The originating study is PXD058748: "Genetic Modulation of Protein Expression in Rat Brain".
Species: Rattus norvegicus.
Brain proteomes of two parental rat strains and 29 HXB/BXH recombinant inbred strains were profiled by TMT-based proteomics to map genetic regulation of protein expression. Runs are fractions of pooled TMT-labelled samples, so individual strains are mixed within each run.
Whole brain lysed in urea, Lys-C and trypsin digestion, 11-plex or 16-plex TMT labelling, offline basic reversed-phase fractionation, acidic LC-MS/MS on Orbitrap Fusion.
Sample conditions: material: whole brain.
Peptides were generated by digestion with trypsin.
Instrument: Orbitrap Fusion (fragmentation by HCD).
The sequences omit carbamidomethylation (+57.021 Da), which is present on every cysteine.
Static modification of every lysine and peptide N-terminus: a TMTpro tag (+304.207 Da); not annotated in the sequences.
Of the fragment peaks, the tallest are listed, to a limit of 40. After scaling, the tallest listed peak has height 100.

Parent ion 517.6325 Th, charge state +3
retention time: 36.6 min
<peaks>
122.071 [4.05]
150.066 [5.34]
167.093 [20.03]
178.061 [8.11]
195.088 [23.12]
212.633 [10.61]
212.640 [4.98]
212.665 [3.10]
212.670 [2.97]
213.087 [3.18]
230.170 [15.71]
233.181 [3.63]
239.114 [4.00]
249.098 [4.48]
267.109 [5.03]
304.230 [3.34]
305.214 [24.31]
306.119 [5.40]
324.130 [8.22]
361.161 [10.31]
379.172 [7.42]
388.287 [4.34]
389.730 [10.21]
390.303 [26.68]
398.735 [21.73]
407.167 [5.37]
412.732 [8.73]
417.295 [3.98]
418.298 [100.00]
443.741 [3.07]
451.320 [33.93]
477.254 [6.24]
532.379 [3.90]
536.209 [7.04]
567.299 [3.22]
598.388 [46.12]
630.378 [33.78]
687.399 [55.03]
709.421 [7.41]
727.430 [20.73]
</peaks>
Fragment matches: 451.32 = y1 | 598.39 = y2 | 727.43 = y3 | 567.30 = y7++ | 418.30 = b1 | 630.38 = b3 | 687.40 = b4 | 412.73 = b5++ | 477.25 = b6++ | 709.42 = y3-H2O | 390.30 = a1 | 167.09 = int GH-CO | 195.09 = int GH | 213.09 = int PD | 239.11 = int HE-CO | 249.10 = int HE-H2O | 267.11 = int HE | 306.12 = int GHE-H2O | 324.13 = int GHE | 407.17 = int PDGH | 536.21 = int PDGHE | 305.21 = whole tag
Top hit: LPDGHEFK [high]
PTMs: only the fixed ones
Error: +0.4 ppm
Explained intensity: 78%
Cleavages seen: 6 of 7
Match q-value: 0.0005
Neutral mass: 1549.876 Da